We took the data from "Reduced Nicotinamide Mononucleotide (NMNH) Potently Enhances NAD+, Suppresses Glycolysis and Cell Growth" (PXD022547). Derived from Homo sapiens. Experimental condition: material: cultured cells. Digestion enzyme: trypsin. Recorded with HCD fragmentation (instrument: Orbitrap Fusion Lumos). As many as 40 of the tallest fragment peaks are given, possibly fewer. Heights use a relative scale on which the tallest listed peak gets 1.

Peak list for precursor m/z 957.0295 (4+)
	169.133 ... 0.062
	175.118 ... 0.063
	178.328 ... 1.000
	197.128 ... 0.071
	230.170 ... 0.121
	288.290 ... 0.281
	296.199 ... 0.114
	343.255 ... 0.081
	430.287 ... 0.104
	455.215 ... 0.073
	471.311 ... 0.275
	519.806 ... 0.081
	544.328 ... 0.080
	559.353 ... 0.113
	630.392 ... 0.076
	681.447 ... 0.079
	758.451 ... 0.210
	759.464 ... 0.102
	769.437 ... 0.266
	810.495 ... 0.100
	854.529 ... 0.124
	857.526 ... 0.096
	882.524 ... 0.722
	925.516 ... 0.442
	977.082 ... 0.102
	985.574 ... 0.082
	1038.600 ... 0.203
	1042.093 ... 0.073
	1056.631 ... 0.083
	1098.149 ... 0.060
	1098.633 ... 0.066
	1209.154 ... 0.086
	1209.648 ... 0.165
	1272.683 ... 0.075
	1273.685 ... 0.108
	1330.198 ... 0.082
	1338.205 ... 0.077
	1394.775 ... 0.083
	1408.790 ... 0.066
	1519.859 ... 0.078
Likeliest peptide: (tmt)-IQPLEDIISAVWK(tmt)ENMNLSEAQVQALALSR
Match confidence: 99%
Mods: a TMT 6/10/11-plex tag on the N-terminus and a TMT 6/10/11-plex tag on K13 | Chemical formula: C164[13C]8H284N42[15N]2O51S | Theoretical neutral mass: 3824.0912 Da | Precursor mass error: -0.6 ppm | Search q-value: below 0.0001 | From protein: Transcriptional regulator ATRX (ATRX, P46100) | Observed mass: 3824.089 Da
Identified fragments: y1 at 175.118; y5 at 559.353; y6 at 630.392; y7 at 758.451; y8 at 857.526; y9 at 985.574; y12 at 1272.683; y19 2+ at 1209.154; b1 at 343.255; b2 at 471.311; b4 at 681.447; b5 at 810.495; b6 at 925.516; b7 at 1038.600; y10-H2O 2+ at 519.806; PLED internal at 455.215; tag ion at 230.170; y19 2+ isotope at 1209.648; y12 isotope at 1273.685